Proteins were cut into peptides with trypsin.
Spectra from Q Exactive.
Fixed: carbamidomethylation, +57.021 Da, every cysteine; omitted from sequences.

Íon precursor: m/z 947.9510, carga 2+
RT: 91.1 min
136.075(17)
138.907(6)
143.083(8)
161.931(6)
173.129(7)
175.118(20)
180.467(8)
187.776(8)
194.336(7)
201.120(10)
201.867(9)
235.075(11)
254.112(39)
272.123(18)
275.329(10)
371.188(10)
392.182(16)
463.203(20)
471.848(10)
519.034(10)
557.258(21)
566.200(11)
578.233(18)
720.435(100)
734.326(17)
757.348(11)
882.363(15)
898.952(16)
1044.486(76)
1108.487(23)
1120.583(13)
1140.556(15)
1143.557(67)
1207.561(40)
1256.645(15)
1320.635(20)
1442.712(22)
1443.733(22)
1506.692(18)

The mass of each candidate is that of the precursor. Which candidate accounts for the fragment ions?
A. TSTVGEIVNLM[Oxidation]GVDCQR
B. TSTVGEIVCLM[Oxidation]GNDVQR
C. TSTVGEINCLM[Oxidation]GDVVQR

Choice A, TSTVGEIVNLM[Oxidation]GVDCQR.

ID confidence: almost certain, 99%
Annotation:
175.118: y1
272.123: b3-H2O
371.188: b4-H2O
463.203: y3
557.258: b6-H2O
578.233: y4
734.326: y6
1044.486: y9-CH4SO
1108.487: y9
1143.557: b11-H2O
1207.561: y10
1256.645: y11-CH4SO
1320.635: y11
1506.692: y13